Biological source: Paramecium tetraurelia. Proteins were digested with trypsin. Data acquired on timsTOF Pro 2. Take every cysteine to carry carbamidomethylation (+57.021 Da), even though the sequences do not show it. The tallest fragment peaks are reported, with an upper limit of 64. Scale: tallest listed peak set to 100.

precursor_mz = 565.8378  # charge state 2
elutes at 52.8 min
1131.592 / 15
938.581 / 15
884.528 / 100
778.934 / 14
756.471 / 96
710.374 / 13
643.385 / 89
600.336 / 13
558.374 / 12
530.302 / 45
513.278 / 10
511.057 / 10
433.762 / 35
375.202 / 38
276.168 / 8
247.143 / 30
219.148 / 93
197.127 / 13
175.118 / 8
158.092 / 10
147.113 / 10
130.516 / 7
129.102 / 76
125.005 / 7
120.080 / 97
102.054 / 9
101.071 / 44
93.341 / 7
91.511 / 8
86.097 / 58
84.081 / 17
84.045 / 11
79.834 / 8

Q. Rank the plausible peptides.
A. FVQIIQNIR (confidence 99%)

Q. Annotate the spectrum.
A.
immonium Q-NH3: 84.045
immonium L/I: 86.097
immonium Q: 101.071
immonium F: 120.080
y1-NH3: 158.092
y1: 175.118
a2: 219.148
b2: 247.143
b3: 375.202
y4-NH3: 513.278
y4: 530.302
y5: 643.385
y6: 756.471
y7: 884.528

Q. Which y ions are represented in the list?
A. y1, y4, y5, y6 and y7.

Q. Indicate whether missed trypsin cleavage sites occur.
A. It has none.